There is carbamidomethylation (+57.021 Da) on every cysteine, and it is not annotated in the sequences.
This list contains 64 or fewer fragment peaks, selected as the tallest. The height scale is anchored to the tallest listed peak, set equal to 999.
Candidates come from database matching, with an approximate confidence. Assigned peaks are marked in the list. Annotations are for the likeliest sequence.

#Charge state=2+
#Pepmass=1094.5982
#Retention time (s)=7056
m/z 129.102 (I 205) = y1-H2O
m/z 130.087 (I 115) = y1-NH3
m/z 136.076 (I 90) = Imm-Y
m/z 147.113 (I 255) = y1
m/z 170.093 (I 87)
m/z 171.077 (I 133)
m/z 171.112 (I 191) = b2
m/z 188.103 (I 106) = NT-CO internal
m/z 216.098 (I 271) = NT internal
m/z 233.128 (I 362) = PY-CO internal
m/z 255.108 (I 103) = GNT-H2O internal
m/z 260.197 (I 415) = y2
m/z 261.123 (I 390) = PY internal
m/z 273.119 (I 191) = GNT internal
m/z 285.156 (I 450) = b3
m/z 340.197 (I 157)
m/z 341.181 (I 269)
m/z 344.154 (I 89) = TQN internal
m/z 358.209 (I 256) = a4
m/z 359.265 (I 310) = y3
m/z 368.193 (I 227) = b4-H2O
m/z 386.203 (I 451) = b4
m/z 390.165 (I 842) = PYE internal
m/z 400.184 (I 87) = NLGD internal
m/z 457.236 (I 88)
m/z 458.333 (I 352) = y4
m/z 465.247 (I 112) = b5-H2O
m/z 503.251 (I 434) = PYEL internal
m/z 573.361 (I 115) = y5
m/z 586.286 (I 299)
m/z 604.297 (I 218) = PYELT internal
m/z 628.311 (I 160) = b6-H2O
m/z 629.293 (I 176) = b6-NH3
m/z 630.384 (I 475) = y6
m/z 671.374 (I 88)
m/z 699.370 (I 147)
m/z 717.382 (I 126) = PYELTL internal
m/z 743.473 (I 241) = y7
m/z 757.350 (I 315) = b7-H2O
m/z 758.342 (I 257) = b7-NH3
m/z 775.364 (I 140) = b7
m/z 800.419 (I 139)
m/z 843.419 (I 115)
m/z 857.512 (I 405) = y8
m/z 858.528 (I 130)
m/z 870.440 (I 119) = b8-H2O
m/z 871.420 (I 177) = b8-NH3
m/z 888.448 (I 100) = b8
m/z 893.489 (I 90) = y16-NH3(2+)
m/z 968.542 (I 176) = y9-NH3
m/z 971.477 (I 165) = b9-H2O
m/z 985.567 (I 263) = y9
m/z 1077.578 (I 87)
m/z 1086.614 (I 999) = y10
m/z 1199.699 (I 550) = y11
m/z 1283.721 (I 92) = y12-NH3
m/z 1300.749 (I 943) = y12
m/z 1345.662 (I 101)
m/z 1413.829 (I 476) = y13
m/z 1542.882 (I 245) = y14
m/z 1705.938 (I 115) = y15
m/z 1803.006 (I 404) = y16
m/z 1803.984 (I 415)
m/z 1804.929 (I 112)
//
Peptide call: LGNTPYELTLTQNLGDVVLK 0.99
PTMs: none | Theoretical neutral mass: 2187.1787 Da | Precursor error: +1.4 ppm | Bond coverage: 18 of 19 | Protein match: Membrane protein insertase YidC (yidC, A0AAI8MNE4) | Residues: 192-211 | Organism: Helicobacter cinaedi | Order not shown by the fragments: L1-G2

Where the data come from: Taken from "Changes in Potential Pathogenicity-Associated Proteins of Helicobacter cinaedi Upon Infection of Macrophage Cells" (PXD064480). Derived from Helicobacter cinaedi CCUG 18818 = ATCC BAA-847. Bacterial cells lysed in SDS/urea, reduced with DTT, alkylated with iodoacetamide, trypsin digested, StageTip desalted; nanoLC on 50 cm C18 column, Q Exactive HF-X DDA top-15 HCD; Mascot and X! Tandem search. Sample details: strain: ATCC BAA-847. Protein digestion was performed with trypsin.